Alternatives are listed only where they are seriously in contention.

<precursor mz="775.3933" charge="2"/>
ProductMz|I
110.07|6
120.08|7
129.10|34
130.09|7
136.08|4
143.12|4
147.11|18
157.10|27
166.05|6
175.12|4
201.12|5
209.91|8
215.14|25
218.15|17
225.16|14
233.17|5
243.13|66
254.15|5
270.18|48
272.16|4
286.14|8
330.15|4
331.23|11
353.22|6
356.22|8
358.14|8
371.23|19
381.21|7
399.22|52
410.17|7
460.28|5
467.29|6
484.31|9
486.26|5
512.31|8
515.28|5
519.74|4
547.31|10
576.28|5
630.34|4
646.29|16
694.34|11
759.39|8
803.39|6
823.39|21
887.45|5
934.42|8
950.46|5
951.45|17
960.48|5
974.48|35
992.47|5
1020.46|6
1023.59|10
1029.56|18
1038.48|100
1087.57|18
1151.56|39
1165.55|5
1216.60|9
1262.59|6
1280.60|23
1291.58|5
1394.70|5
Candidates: {"GVLEISQEM(ox)SELAK": "99%"}
Modified residues: oxidation on M9
Calculated monoisotopic mass: 1548.7705 Da
Mass error: +1.0 ppm
Bonds covered: 12 of 13
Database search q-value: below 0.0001
Assigned peaks:
m/z 147.11: y(1)
m/z 218.15: y(2)
m/z 331.23: y(3)
m/z 460.28: y(4)
m/z 547.31: y(5)
m/z 694.34: y(6)
m/z 823.39: y(7)
m/z 951.45: y(8)
m/z 1038.48: y(9)
m/z 519.74: y(9)++
m/z 1151.56: y(10)
m/z 576.28: y(10)++
m/z 1280.60: y(11)
m/z 157.10: b(2)
m/z 270.18: b(3)
m/z 399.22: b(4)
m/z 512.31: b(5)
m/z 130.09: y(1)-NH3
m/z 201.12: y(2)-NH3
m/z 630.34: y(6)-CH4SO
m/z 759.39: y(7)-CH4SO
m/z 887.45: y(8)-CH4SO
m/z 934.42: y(8)-NH3
m/z 974.48: y(9)-CH4SO
m/z 1020.46: y(9)-H2O
m/z 1087.57: y(10)-CH4SO
m/z 1216.60: y(11)-CH4SO
m/z 1262.59: y(11)-H2O
m/z 381.21: b(4)-H2O
m/z 129.10: a(2)
m/z 371.23: a(4)
m/z 484.31: a(5)
m/z 215.14: int(LE-CO)
m/z 243.13: int(LE)
m/z 356.22: int(LEI)

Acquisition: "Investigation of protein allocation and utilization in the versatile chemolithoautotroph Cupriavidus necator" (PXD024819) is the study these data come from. The sample originates from Cupriavidus necator H16. Experimental condition: strain: H16 (DSM 428); genome: GCA_000009285.2; material: whole cells; setting: chemostat steady state; medium: minimal medium, ammonium limitation (fructose carbon source); dilution rate: 0.20 per hour. Protease: trypsin. Instrument: Q Exactive HF; fragmentation: HCD.